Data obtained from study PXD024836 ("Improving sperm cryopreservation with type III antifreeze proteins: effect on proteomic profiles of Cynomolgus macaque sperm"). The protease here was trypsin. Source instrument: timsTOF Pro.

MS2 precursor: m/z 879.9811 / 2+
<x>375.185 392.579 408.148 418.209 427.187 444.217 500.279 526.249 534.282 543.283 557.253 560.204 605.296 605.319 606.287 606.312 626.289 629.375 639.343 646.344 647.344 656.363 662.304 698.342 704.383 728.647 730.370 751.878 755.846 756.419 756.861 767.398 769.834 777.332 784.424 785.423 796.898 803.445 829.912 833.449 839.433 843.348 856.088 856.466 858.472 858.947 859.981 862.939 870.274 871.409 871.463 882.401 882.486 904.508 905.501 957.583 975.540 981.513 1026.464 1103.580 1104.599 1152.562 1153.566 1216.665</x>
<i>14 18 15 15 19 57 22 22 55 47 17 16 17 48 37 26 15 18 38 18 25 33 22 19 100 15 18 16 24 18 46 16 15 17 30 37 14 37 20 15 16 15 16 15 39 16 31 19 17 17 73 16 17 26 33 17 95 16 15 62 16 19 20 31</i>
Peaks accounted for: y6 534.28, y7 +A 605.32, y8 +V 704.38, y9 +V 803.45, y10 +T 904.51, y11 +A 975.54, y12 +Q 1103.58, y13 +L 1216.67, b4 444.22, b5 +V 543.28, b6 +L 656.36, b7 +Q 784.42, b4-NH3 427.19, b5-NH3 526.25, b6-NH3 639.34, b7-NH3 767.40, parent-NH3^2+ 871.46
Candidate peptides:
- SQGK[Carbamyl]VLQATVVAVGSGSK 0.40
- something else 0.60